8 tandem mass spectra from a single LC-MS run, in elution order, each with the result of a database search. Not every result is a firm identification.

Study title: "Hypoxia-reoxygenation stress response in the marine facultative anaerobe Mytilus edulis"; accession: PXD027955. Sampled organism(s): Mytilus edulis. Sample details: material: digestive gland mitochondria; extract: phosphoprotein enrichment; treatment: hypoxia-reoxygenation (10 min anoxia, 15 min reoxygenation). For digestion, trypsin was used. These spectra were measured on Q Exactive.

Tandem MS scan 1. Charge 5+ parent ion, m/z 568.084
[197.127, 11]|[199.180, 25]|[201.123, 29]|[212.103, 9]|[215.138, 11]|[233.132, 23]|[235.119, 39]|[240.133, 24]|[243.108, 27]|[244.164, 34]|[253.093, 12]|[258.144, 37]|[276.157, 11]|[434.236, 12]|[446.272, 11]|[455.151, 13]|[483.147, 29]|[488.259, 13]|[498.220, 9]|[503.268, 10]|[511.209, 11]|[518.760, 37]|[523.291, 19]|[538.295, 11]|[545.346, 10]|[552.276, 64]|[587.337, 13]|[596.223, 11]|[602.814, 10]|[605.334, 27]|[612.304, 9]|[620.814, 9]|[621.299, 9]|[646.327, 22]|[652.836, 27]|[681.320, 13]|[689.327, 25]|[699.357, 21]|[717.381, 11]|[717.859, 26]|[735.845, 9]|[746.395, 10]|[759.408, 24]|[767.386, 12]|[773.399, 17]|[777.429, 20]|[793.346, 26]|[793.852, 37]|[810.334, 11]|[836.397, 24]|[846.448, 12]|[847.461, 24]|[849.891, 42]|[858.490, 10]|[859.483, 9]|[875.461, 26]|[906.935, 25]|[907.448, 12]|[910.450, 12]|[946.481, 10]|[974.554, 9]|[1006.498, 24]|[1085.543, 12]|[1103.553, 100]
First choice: LGTPHVATVM[+15.9949]ILDDDHPGIFHFEEK selected as M+2 - 0.99
Share of listed intensity explained: 53%; Backbone bonds with an ion: 12 of 24; From protein: SLC8A (MEDL_14092, A0A8S3QRW6); Species: Mytilus edulis; Neutral mass: 2835.384 Da (M+2 peak); Order not shown by the fragments: L1-V6, A7-T8, V9-I11, G18-I19, F22-E23, E24-K25
Annotation: y2 +EK = 276.157, y4 +FE = 552.276, y5 +H = 689.327, y6 +F = 836.397, y8 +GI = 1006.498, y9 +P = 1103.553, y10++ +H = 620.814, y12++ +DD = 735.845, y13++ +D = 793.346, y14++ +L = 849.891, b6 = 605.334, b8 +AT = 777.429, y2-H2O = 258.144, y9-H2O = 1085.543, y10-NH3++ = 612.304, b5-H2O = 488.259, b6-H2O = 587.337, b8-H2O = 759.408, b9-H2O = 858.490, b10-H2O++ = 503.268, a3 = 244.164, int(TV) = 201.123, int(PH) = 235.119, int(DH) = 253.093, int(DDDH) = 483.147, y13++ iso1 = 793.852

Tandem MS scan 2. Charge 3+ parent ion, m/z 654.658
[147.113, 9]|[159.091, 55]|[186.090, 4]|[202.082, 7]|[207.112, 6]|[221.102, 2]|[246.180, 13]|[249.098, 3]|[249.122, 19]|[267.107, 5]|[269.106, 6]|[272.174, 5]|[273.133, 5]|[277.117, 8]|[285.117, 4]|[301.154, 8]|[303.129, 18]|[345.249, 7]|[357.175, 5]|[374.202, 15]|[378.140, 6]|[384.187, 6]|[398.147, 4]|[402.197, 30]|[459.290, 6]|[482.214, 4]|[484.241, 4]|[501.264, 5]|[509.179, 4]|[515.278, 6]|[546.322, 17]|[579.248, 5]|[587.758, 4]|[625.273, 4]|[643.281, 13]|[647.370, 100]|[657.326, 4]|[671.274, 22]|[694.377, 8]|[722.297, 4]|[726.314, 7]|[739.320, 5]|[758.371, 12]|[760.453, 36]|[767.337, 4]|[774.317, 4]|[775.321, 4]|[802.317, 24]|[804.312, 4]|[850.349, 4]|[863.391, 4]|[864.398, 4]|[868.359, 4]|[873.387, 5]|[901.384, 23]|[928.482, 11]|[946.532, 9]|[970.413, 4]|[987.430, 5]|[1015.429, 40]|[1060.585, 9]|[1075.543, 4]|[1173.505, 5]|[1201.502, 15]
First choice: FEQEHMVNWITSNVVK selected as M+1 - 0.99
Share of listed intensity explained: 73%; Backbone bonds with an ion: 12 of 15; From protein: ATP synthase subunit b (MEDL_26226, A0A8S3S1F7); Species: Mytilus edulis; Neutral mass: 1960.952 Da (M+1 peak); Order not shown by the fragments: F1-E2, Q3-H5
Annotation: y1 +K = 147.113, y2 +V = 246.180, y3 +V = 345.249, y4 +N = 459.290, y5 +S = 546.322, y6 +T = 647.370, y7 +I = 760.453, y8 +W = 946.532, b2 +FE = 277.117, b5 +QEH = 671.274, b6 +M = 802.317, b7 +V = 901.384, b8 +N = 1015.429, b9 +W = 1201.502, a2 = 249.122, a5 = 643.281, a6 = 774.317, a7 = 873.387, a8 = 987.430, a9 = 1173.505, int(SN) = 202.082, int(EH-H2O) = 249.098, int(EH) = 267.107, int(HM) = 269.106, int(TSN-H2O) = 285.117, int(TSN) = 303.129, int(EHM) = 398.147, int(TSNV) = 402.197, int(HMVN) = 482.214, Imm-W = 159.091, a6 iso1 = 775.321

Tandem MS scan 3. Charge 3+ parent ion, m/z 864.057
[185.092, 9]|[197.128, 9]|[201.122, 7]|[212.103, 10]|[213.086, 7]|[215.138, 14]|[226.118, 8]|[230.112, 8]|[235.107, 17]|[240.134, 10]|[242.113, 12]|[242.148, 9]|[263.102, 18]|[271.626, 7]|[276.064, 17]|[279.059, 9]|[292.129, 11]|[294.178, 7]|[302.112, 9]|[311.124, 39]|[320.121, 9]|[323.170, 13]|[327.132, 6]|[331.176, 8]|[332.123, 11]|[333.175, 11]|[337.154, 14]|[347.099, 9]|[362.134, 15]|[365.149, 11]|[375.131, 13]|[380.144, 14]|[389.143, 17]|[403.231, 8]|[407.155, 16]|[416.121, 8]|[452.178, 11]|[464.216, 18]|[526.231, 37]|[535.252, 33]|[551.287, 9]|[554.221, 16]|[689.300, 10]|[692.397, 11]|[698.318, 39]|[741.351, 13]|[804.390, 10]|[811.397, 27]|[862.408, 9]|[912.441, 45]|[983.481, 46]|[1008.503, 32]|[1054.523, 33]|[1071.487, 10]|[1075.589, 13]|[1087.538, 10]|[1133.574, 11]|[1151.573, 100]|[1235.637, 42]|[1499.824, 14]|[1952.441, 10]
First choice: VC[+57.0215]DASAFATQTDGNPAATLYAMGEK selected as M+1 - 0.80; or VC[+57.0215]DASAFATQTDGN[+0.9840]PAATLYAMGEK - 0.05
A deamidated peptide is hard to tell from a heavier isotope of the unmodified one.
Neutral mass: 2589.149 Da (M+1 peak)
Annotation, assuming the first: y3 +GEK = 333.175, y4 +M = 464.216, y5 +A = 535.252, y6 +Y = 698.318, y7 +L = 811.397, y8 +T = 912.441, y9 +A = 983.481, y10 +A = 1054.523, y11 +P = 1151.573, b3 +VC[+57.0215]D = 375.131, y11-H2O = 1133.574, int(ASA-H2O) = 212.103, int(ASA) = 230.112, int(PAA) = 240.134, int(C[+57.0215]DA) = 347.099

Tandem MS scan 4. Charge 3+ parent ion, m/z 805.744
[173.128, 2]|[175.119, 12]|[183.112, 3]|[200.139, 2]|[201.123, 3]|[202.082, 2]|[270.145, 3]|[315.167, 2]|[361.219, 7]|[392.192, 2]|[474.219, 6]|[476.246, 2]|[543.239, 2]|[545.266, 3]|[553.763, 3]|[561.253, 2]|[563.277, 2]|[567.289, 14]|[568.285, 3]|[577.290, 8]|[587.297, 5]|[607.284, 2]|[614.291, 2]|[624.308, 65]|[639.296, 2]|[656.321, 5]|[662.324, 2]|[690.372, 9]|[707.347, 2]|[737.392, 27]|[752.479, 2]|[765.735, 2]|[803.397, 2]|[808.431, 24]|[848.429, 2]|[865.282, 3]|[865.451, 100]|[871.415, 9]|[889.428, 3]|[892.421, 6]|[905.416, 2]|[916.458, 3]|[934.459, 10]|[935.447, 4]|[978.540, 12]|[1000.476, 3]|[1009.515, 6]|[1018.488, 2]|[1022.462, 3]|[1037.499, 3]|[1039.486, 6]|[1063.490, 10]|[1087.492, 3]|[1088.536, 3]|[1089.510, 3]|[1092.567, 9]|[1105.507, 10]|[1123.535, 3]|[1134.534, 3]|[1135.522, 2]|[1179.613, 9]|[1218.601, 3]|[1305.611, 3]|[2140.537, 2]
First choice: LGTSDLSGGTFSLSNIGAIGGTYAR - 0.99
Share of listed intensity explained: 73%; Backbone bonds with an ion: 14 of 24; Neutral mass: 2414.210 Da; Order not shown by the fragments: L1-D5, S7-T10, G21-A24
Annotation: y1 +R = 175.119, y5 = 567.289, y6 +G = 624.308, y7 +I = 737.392, y8 +A = 808.431, y9 +G = 865.451, y10 +I = 978.540, y11 +N = 1092.567, y12 +S = 1179.613, y14++ +SL = 690.372, b5 = 474.219, b6 +L = 587.297, b10 = 889.428, b12 +FS = 1123.535, y3-NH3 = 392.192, y6-NH3 = 607.284, y9-NH3 = 848.429, b7-H2O = 656.321, b10-H2O = 871.415, b11-H2O = 1018.488, b12-H2O = 1105.507, b13-H2O = 1218.601, int(LS-CO) = 173.128, int(LS-H2O) = 183.112, int(LS) = 201.123, int(SN) = 202.082, int(LSN) = 315.167

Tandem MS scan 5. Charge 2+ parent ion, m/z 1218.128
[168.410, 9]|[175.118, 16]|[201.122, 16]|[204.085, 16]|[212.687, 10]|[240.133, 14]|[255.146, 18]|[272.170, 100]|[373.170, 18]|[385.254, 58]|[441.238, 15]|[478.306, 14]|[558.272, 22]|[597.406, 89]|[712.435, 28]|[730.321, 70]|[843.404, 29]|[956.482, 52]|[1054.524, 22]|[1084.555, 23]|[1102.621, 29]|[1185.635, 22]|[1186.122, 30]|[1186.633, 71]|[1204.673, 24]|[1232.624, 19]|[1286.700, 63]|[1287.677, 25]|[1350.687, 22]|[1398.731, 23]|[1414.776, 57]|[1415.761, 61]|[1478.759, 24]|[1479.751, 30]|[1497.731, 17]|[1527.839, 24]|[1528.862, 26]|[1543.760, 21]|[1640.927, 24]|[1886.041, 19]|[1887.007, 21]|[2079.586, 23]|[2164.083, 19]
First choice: KEDIEDLLQM[+15.9949]TNYIDLVIPR selected as M+1 - 0.98
Share of listed intensity explained: 59%; Backbone bonds with an ion: 11 of 19; Neutral mass: 2434.241 Da (M+1 peak); Order not shown by the fragments: K1-D3, I4-D6, M10-T11, N12-I14, L16-V17
Annotation: y1 +R = 175.118, y2 +P = 272.170, y3 +I = 385.254, y5 +LV = 597.406, y6 +D = 712.435, y9 +NYI = 1102.621, y12 +QM[+15.9949]T = 1478.759, b3 +KED = 373.170, b6 +IED = 730.321, b7 +L = 843.404, b8 +L = 956.482, b9 +Q = 1084.555, y2-NH3 = 255.146, y10-NH3 = 1186.633, y11-CH4SO = 1286.700, y13-CH4SO = 1527.839, y14-CH4SO = 1640.927, b2-H2O = 240.133, y12 iso1 = 1479.751

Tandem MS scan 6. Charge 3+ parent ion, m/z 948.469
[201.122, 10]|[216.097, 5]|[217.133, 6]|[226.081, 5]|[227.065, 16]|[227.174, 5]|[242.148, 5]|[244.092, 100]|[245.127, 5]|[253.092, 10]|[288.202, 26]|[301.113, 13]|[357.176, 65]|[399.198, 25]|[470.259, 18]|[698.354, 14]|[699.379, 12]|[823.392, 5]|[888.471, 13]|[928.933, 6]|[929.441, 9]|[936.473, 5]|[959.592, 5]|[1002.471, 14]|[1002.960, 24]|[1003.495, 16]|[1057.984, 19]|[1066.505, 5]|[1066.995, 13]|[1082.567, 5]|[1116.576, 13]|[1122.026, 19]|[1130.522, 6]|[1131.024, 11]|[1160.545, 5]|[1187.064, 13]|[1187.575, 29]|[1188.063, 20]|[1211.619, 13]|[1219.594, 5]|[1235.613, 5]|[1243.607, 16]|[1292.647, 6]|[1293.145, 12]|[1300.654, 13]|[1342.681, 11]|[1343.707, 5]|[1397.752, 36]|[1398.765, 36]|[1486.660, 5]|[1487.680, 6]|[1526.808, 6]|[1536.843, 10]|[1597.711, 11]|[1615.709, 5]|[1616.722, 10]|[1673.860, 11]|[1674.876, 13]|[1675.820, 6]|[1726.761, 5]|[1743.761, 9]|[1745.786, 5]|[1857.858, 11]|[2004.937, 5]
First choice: DQLLLQQFLQEC[+57.0215]DELRDWLHDK selected as M+1 - 0.99
Share of listed intensity explained: 55%; Backbone bonds with an ion: 14 of 21; From protein: Spectrin beta chain (MEDL_33066, A0A8S3SNE2); Species: Mytilus edulis; Neutral mass: 2842.385 Da (M+1 peak); Order not shown by the fragments: D1-Q2, C12-D13, L15-D17, W18-L19, H20-K22
Annotation: y3 +HDK = 399.198, y5 +WL = 698.354, y8 +LRD = 1082.567, y9 +E = 1211.619, y11 +C[+57.0215]D = 1486.660, y12 +E = 1615.709, y13 +Q = 1743.761, y14++ +L = 928.933, y15++ +F = 1002.471, y16++ +Q = 1066.505, y17++ +Q = 1130.522, y18++ +L = 1187.064, y19++ +L = 1243.607, b2 +DQ = 244.092, b3 +L = 357.176, b4 +L = 470.259, y12-H2O = 1597.711, y13-NH3 = 1726.761, y16-NH3++ = 1057.984, y17-NH3++ = 1122.026, b2-H2O = 226.081, b2-NH3 = 227.065, a2 = 216.097, int(LL) = 227.174, int(QL) = 242.148, int(HD) = 253.092, y14++ iso1 = 929.441, y17++ iso1 = 1131.024, y18++ iso1 = 1187.575, y12 iso1 = 1616.722

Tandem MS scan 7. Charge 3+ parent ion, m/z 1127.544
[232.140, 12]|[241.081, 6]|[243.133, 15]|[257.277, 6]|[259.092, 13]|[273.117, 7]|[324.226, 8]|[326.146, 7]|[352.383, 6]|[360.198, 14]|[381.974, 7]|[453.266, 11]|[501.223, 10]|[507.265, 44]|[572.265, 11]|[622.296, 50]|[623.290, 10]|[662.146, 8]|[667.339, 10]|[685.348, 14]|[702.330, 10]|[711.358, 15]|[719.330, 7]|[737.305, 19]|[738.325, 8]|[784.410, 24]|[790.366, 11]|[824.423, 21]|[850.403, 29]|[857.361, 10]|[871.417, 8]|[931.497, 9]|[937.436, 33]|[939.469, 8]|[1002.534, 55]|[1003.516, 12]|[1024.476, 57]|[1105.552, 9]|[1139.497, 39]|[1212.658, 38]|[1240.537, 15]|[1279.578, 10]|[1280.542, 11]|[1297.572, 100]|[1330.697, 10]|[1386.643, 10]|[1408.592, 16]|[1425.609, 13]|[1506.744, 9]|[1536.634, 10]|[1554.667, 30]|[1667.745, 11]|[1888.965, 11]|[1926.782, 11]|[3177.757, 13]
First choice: LVAGSGAEVFAPILEEEIEQGTDSSLDDFQGR selected as M+1 - 0.99
Share of listed intensity explained: 73%; Backbone bonds with an ion: 18 of 31; From protein: SWAP70 (MEDL_50662, A0A8S3U3N0); Species: Mytilus edulis; Neutral mass: 3379.610 Da (M+1 peak); Order not shown by the fragments: L1-E8, P12-I13, L14-E17, L26-D27, G31-R32
Annotation: y2 +GR = 232.140, y3 +Q = 360.198, y4 +F = 507.265, y5 +D = 622.296, y7 +LD = 850.403, y8 +S = 937.436, y9 +S = 1024.476, y10 +D = 1139.497, y11 +T = 1240.537, y12 +G = 1297.572, y13 +Q = 1425.609, y14 +E = 1554.667, y15 +I = 1667.745, b8 = 685.348, b9 +V = 784.410, b10 +F = 931.497, b11 +A = 1002.534, b13 +PI = 1212.658, y12-NH3 = 1280.542, y13-NH3 = 1408.592, y14-H2O = 1536.634, b8-H2O = 667.339, int(EE-H2O) = 241.081, int(LE) = 243.133, int(EE) = 259.092, int(AGSG) = 273.117, int(PIL) = 324.226, int(PILE) = 453.266, int(PILEEE) = 711.358

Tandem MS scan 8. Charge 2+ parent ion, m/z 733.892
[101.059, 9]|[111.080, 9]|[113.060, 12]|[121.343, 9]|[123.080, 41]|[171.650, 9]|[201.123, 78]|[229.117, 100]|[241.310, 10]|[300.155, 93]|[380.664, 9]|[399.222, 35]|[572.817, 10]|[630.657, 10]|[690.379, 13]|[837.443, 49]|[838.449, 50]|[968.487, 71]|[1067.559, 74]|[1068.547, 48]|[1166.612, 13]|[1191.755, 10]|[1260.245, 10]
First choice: unassigned
Neutral mass: 1465.769 Da